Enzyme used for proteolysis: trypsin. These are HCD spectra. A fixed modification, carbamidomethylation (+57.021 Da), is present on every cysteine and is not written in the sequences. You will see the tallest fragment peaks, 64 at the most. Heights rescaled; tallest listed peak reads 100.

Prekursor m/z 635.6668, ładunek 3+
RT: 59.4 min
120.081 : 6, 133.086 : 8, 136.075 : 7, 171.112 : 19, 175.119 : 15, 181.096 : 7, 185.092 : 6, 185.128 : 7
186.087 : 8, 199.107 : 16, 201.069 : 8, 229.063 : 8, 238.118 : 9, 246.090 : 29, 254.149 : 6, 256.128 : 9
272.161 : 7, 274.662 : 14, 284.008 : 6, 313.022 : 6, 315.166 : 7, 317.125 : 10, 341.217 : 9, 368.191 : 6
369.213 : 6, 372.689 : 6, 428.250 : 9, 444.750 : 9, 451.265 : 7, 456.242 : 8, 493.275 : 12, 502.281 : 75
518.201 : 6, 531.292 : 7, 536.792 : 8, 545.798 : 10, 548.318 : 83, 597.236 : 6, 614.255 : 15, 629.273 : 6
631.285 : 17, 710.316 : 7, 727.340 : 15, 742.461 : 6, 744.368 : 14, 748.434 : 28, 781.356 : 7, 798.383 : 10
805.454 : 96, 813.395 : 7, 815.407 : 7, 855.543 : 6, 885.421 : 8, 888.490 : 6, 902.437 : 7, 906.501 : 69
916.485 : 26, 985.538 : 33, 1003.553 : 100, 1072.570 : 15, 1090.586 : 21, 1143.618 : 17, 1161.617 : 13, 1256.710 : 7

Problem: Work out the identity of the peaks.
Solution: y1+ = 175.119 | y3+ = 451.265 | y4+ = 548.318 | y4++ = 274.662 | y6+ = 748.434 | y7+ = 805.454 | y8+ = 906.501 | y9+ = 1003.553 | y9++ = 502.281 | y10+ = 1090.586 | y10++ = 545.798 | y11+ = 1161.617 | b2+ = 246.090 | b3+ = 317.125 | b5+ = 518.201 | b6+ = 631.285 | b7+ = 744.368 | b8+ = 815.407 | b9+ = 902.437 | y4-NH3+ = 531.292 | y8-H2O+ = 888.490 | y8-H2O++ = 444.750 | y9-H2O+ = 985.538 | y9-H2O++ = 493.275 | y10-H2O+ = 1072.570 | y10-H2O++ = 536.792 | y11-H2O+ = 1143.618 | b2-NH3+ = 229.063 | b6-NH3+ = 614.255 | b7-NH3+ = 727.340 | b8-NH3+ = 798.383 | internal GL = 171.112 | internal PT-H2O = 181.096 | internal SP = 185.092 | internal LA = 185.128 | internal NA = 186.087 | internal PT = 199.107 | internal ASP-H2O = 238.118 | internal LAS-H2O = 254.149 | internal ASP = 256.128 | internal LAS = 272.161 | internal NSL = 315.166 | internal LASP = 369.213 | internal NSLL = 428.250 | internal PTGLS = 456.242 | Y immonium = 136.075

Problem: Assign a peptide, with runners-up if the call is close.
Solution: MNANSLLASPTGLSPYLR (confidence 99%)

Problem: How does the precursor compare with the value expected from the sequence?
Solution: Calculation gives m/z 635.6681, hence an error of -2.1 ppm.

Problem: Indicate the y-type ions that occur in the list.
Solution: y1, y3, y4, y6, y7, y8, y9, y10 and y11.

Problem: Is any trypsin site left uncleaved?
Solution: No missed cleavages.

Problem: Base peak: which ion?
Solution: The ion y9+ accounts for m/z 1003.553: the last 9 residues (PTGLSPYLR), charge 1+.